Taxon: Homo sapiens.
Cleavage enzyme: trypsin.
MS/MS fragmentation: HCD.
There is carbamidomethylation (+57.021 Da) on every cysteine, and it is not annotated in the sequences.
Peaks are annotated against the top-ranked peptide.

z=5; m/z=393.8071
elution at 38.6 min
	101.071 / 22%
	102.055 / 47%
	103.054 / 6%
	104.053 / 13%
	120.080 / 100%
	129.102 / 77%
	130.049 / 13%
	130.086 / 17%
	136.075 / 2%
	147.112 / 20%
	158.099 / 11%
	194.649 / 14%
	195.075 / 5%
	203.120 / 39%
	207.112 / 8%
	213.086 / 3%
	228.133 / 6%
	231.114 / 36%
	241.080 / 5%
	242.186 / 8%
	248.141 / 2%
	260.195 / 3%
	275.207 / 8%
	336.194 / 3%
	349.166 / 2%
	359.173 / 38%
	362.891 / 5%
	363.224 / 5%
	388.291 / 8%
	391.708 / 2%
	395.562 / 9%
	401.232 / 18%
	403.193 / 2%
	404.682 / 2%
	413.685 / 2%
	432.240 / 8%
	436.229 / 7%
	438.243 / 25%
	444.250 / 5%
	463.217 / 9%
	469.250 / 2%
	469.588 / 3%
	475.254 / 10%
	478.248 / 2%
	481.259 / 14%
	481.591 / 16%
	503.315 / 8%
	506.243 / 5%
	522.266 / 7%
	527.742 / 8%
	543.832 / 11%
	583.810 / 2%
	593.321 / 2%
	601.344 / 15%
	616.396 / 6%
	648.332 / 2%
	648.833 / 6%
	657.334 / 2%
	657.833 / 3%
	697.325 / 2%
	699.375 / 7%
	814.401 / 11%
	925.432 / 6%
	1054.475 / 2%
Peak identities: 101.071 is imm(Q), 102.055 is imm(E), 104.053 is imm(M), 120.080 is imm(F), 129.102 is y1-H2O, 130.086 is y1-NH3, 147.112 is y1, 194.649 is y3^2+, 203.120 is a2, 228.133 is int(VQ), 231.114 is b2, 242.186 is int(IK), 275.207 is y2, 359.173 is b3, 362.891 is y9^3+, 363.224 is y9^3+ iso1, 388.291 is y3, 401.232 is y10^3+, 444.250 is y11^3+, 478.248 is a4, 503.315 is y4, 506.243 is b4, 543.832 is y9^2+, 601.344 is y10^2+, 616.396 is y5
Rank 1: MVQFEEN(deam)GRKEIDIKK [confident]
Mods: deamidation on N7; Molecular formula: C85H141N23O28S; From protein: T-complex protein 1 subunit gamma (CCT3, P49368); Position in protein: 182-197; Species: Homo sapiens; Observed mass: 1963.999 Da